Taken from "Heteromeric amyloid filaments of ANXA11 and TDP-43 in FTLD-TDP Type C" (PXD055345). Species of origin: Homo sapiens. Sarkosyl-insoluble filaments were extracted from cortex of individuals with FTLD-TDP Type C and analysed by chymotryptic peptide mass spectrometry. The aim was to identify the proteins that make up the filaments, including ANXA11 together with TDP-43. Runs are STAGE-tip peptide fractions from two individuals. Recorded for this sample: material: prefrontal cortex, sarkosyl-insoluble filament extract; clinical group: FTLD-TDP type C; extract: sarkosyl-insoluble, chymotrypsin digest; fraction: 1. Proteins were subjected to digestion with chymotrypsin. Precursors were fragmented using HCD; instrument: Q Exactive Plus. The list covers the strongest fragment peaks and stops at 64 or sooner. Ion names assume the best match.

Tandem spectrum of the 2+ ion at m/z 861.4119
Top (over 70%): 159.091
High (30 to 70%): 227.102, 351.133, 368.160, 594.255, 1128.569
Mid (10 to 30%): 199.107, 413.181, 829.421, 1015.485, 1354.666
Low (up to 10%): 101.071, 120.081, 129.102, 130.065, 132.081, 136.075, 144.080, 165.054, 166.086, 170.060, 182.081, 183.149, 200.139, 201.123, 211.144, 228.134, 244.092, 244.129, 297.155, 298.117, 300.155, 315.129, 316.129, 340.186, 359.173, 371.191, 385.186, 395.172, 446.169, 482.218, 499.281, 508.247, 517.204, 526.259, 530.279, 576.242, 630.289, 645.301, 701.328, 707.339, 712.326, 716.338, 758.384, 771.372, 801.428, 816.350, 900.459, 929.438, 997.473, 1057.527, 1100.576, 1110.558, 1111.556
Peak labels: 182.081: y1 +Y, 368.160: y2 +W, 594.255: y4 +PE, 707.339: y5 +L, 200.139: b2 +AK, 530.279: b5 +AMQ, 645.301: b6 +D, 716.338: b7 +A, 829.421: b8 +L, 900.459: b9 +A, 1015.485: b10 +D, 508.247: b10^2, 1128.569: b11 +L, 1354.666: b13 +PE, 576.242: y4-H2O, 385.186: b4-NH3, 997.473: b10-H2O, 1110.558: b11-H2O, 801.428: a8, 1100.576: a11, 183.149: int LP-CO, 199.107: int PE-CO, 211.144: int LP, 227.102: int PE, 244.092: int QD, 298.117: int EW-H2O, 300.155: int DAL, 315.129: int QDA, 316.129: int EW, 340.186: int LPE, 371.191: int DALA, 395.172: int PEW-H2O, 413.181: int PEW, 446.169: int AMQD, 101.071: imm. Q, 136.075: imm. Y, 159.091: imm. W, 1111.556: b11-H2O isotope
ID: AKAMQDALADLPEWY [0.99]
PTMs: none
Elemental formula: C78H116N18O24S
Error: -2.2 ppm
Share of listed intensity explained: 76%
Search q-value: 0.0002
Protein match: Leucine--tRNA ligase, mitochondrial (LARS2, Q15031)
Location: 249-263
Organism: Homo sapiens
Precursor neutral mass: 1720.809 Da
Order not shown by the fragments: A1-K2, A3-Q5, P12-E13